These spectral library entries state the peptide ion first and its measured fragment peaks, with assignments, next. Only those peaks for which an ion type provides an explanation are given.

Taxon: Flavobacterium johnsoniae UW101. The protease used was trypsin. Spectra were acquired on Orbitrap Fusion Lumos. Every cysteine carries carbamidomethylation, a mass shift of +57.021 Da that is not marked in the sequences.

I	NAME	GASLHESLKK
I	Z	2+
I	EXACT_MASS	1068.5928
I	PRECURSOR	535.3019
[110.071, 15.9] [imm H]
[129.102, 100.0] [y1-18]
[130.085, 29.6] [y1-17]
[147.112, 48.8] [y1]
[216.097, 20.4] [b3]
[371.216, 29.0] [y6^2]
[604.362, 21.3] [y5]
[682.316, 21.2] [b7]
[741.423, 50.7] [y6]
[795.395, 27.2] [b8]
[941.538, 19.3] [y8]
$$$$
Posterior probability: 99%

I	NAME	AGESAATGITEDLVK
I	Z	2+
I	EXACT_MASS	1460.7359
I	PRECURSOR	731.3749
[129.066, 24.9] [b2]
[129.102, 29.8] [y1-18]
[130.086, 15.4] [y1-17]
[147.113, 20.5] [y1]
[187.071, 27.1] [internal-GE]
[246.182, 19.0] [y2]
[459.209, 19.8] [internal-ITED]
[704.385, 44.7] [y6]
[758.368, 16.4] [b9]
[874.486, 86.7] [y8]
[975.535, 100.0] [y9]
[1046.573, 84.0] [y10]
[1117.607, 33.6] [y11]
[1204.642, 21.1] [y12]
$$$$
Posterior probability: 99%

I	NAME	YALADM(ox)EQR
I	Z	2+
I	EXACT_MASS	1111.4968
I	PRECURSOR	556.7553
[136.075, 100.0] [imm Y]
[157.133, 12.0] [internal-AL-28]
[175.119, 13.9] [y1]
[185.128, 13.5] [internal-AL]
[207.113, 65.2] [a2]
[235.108, 77.3] [b2]
[303.176, 12.1] [y2]
[348.192, 9.0] [b3]
[439.705, 10.8] [y7^2]
[515.258, 15.6] [y4-64]
[579.260, 15.9] [y4]
[630.284, 27.4] [y5-64]
[694.283, 47.9] [y5]
[701.321, 47.7] [y6-64]
[765.319, 64.2] [y6]
[814.406, 52.7] [y7-64]
[878.402, 45.4] [y7]
[885.439, 15.1] [y8-64]
[949.440, 15.4] [y8]
$$$$
Posterior probability: 99%

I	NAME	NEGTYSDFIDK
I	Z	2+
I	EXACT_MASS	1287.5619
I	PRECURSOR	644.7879
[120.080, 8.5] [imm F]
[129.102, 30.4] [y1-18]
[130.086, 8.6] [y1-17]
[136.075, 100.0] [imm Y]
[147.112, 25.1] [y1]
[216.098, 45.7] [a2]
[226.082, 26.4] [b2-18]
[227.065, 8.3] [b2-17]
[244.092, 50.5] [b2]
[262.139, 30.7] [y2]
[284.087, 8.4] [b3-17]
[301.114, 8.3] [b3]
[350.134, 9.9] [internal-SDF]
[375.224, 13.5] [y3]
[522.292, 18.0] [y4]
[724.349, 29.6] [y6]
[887.412, 15.8] [y7]
[988.458, 6.2] [y8]
[1045.482, 20.2] [y9]
$$$$
Posterior probability: 99%